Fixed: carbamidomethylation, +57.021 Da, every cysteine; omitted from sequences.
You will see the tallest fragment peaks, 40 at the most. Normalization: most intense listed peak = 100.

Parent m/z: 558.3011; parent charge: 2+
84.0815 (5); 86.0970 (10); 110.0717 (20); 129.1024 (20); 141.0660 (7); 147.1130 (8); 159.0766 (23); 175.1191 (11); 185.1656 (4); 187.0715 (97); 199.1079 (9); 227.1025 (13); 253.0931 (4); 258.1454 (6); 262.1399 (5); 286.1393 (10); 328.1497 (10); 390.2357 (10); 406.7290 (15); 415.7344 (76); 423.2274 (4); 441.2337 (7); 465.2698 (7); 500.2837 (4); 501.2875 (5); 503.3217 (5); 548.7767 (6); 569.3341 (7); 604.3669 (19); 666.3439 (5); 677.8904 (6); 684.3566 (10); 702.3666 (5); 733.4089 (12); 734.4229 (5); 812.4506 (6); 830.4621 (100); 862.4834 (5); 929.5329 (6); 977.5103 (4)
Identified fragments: 147.11 [y1] | 262.14 [y2] | 390.24 [y3] | 503.32 [y4] | 604.37 [y5] | 733.41 [y6] | 830.46 [y7] | 415.73 [y7++] | 929.53 [y8] | 465.27 [y8++] | 187.07 [b2] | 286.14 [b3] | 129.10 [y1-H2O] | 812.45 [y7-H2O] | 406.73 [y7-H2O++] | 159.08 [a2] | 258.15 [a3] | 199.11 [internal-PE-CO] | 227.10 [internal-PE] | 328.15 [internal-PET] | 441.23 [internal-PETL] | 569.33 [internal-PETLK] | 684.36 [internal-PETLKD] | 84.08 [imm(K-NH3)] | 86.10 [imm(L/I)]
Suggested sequence: GEVPETLKDK
P(correct): 99%
Not ruled out: nothing close
Calculated monoisotopic mass: 1114.5870 Da | Explained intensity: 84% | Bonds covered: 8 of 9 | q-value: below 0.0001 | Neutral mass: 1114.588 Da | Residues whose order the peaks leave open: G1-E2

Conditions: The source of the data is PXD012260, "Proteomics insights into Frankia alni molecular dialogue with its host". Sample organism: Frankia alni ACN14a. Conditions of this sample: strain: ACN14a. Digestion was done with trypsin. Note that the instrument was Q Exactive.